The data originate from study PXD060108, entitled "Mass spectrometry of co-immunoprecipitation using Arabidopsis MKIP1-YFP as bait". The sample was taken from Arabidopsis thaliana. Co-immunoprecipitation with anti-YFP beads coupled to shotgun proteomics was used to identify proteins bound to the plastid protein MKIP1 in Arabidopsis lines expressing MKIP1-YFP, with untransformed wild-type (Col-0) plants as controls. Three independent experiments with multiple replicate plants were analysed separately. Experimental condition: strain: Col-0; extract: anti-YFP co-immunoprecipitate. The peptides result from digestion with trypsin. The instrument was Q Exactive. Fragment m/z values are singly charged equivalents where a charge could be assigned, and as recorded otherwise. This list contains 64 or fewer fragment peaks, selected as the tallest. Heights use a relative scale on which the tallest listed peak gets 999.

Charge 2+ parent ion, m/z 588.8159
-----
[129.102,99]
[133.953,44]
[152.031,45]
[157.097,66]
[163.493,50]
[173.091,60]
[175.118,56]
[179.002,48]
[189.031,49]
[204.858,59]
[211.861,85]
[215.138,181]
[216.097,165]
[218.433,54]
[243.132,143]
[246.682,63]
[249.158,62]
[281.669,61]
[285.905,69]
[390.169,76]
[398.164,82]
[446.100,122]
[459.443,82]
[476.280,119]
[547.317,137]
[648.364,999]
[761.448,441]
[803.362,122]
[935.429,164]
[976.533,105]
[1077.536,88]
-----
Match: EASQLTAVTTR
Reliability: 99%
Molecular formula: C48H85N15O19 | Error: +2.2 ppm | Share of listed intensity explained: 59% | Bond coverage: 6 of 10 | Neutral mass: 1175.617 Da | Order taken from the database: E1-A2, S3-Q4, V8-T10
Fragment assignments: 173.09 a2 | 175.12 y1 | 215.14 LT internal | 216.10 SQ internal | 398.16 b4-18 | 476.28 y4 | 547.32 y5 | 648.36 y6 | 761.45 y7 | 976.53 y9